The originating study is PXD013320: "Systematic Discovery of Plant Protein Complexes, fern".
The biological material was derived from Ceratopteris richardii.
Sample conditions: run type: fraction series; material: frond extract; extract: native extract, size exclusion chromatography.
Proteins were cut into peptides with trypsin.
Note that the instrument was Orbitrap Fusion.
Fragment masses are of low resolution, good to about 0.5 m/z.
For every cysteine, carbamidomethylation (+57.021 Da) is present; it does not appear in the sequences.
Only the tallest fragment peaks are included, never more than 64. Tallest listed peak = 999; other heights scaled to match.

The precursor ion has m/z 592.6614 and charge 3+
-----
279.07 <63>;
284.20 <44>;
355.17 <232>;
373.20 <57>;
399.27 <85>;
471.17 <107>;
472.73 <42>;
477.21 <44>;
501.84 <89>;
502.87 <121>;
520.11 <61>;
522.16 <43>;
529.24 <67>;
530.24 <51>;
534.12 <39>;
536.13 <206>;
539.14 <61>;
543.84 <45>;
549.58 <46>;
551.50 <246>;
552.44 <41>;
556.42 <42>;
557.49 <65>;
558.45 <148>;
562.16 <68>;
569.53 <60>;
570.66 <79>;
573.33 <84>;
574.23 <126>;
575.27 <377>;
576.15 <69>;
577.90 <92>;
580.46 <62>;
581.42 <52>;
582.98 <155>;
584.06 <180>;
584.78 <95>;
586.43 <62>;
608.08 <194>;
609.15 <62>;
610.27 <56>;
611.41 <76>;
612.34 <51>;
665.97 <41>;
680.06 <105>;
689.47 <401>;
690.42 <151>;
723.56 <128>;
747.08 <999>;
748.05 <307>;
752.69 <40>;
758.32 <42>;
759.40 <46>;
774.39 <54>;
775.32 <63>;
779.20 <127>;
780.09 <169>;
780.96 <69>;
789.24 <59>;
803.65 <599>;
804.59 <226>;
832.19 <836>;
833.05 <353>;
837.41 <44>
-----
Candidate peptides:
  LAVDYLVIGSHGYGAIK (70%)
  LGIDYLVIGSHGYGAIK (10%)
  none of these (20%)
More than one sequence is compatible with the scan.
Marked peaks under the best match: y10++ 501.84; y11++ 551.50; b5 562.16; b11++ 584.78; y6 608.08; y6 isotope 609.15; y13++ 689.47; b14++ 723.56; y14++ 747.08; b7 774.39; y8 or y16++ 832.19